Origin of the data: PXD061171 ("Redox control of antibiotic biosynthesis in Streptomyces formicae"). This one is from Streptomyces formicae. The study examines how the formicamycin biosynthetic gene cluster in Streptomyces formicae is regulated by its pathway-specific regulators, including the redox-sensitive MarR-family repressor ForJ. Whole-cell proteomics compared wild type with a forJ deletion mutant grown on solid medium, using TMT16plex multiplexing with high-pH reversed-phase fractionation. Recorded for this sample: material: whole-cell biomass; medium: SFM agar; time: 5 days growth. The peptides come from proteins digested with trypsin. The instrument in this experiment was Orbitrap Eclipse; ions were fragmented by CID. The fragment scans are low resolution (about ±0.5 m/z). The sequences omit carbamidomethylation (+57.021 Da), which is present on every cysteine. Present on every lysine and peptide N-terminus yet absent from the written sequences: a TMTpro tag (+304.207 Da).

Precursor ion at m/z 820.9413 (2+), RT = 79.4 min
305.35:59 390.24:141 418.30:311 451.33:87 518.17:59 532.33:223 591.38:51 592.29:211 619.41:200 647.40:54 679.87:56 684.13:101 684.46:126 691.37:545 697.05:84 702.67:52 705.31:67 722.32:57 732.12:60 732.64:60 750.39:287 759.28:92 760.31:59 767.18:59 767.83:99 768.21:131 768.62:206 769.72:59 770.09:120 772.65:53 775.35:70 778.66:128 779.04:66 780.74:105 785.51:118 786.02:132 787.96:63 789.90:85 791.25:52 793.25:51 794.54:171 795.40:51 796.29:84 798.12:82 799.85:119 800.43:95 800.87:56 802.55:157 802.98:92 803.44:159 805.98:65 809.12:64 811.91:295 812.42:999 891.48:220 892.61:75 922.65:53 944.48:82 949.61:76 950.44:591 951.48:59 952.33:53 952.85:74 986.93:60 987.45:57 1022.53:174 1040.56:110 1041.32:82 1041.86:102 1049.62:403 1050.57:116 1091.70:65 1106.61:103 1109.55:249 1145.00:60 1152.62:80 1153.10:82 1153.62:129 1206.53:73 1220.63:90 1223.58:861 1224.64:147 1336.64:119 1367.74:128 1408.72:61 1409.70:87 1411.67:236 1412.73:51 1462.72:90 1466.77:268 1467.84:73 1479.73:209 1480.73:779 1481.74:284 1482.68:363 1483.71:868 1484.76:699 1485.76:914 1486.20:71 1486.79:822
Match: LNSMAEVGNFVR 0.99
Mods: only the fixed ones
Chemical formula: C65[13C]7H118N18[15N]2O21S
Theoretical neutral mass: 1639.8677 Da
Error: +0.2 ppm
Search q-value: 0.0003
Protein match: UPF0182 protein KY5_5326 (KY5_5326, A0A291QFT9)
Order taken from the database: A5-E6
Fragment annotation: 390.24 is a1, 418.30 is b1, 532.33 is b2, 591.38 is a3, 592.29 is y5, 619.41 is b3, 691.37 is y6, 722.32 is a4, 750.39 is b4, 803.44 is b5-H2O or y7-NH3, 812.42 is p-H2O++, 891.48 is y8, 892.61 is y8 M+1, 950.44 is b6, 951.48 is b6 M+1, 1022.53 is y9, 1049.62 is b7, 1050.57 is b7 M+1, 1106.61 is b8, 1109.55 is y10, 1206.53 is y11-NH3, 1220.63 is b9, 1223.58 is y11, 1224.64 is y11 M+1, 1367.74 is b10, 1466.77 is b11, 1467.84 is b11 M+1